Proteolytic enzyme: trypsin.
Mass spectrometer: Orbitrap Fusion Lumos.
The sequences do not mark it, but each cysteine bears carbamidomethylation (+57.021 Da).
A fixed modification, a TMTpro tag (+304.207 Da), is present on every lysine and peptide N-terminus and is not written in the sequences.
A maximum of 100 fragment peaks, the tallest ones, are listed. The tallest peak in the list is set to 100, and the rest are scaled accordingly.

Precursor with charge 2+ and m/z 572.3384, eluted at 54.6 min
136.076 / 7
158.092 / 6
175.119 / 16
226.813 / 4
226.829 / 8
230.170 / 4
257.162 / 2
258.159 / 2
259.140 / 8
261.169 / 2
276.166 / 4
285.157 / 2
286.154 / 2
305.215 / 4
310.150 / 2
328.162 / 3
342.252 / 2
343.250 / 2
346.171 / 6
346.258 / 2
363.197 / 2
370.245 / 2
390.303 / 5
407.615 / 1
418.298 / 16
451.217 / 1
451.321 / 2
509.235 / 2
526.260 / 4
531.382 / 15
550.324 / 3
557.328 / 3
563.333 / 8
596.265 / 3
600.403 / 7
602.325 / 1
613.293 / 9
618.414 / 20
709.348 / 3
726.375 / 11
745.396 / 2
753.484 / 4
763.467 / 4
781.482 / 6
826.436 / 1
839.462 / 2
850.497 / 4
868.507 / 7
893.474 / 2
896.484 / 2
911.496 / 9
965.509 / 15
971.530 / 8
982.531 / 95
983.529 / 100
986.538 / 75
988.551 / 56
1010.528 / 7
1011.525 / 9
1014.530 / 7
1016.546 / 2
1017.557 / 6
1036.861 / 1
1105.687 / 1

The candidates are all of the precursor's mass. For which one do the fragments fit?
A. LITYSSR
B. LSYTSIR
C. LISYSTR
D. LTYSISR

LISYSTR, option C. The matched b and y ions number 5 for A, 3 for B, 11 for C and 3 for D.

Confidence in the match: secure
Peak labels:
ion	m/z
y1+	175.12
y2+	276.17
y3+	363.20
y4+	526.26
y5+	613.29
y6+	726.38
b1+	418.30
b2+	531.38
b3+	618.41
b4+	781.48
b5+	868.51
y1-NH3+	158.09
y2-H2O+	258.16
y2-NH3+	259.14
y3-NH3+	346.17
y4-NH3+	509.24
y5-NH3+	596.27
y6-NH3+	709.35
b3-H2O+	600.40
b4-H2O+	763.47
b5-H2O+	850.50
a1+	390.30
a4+	753.48
p-H2O++	563.33
internal ISYS	451.22
Y immonium	136.08
tag ion	305.22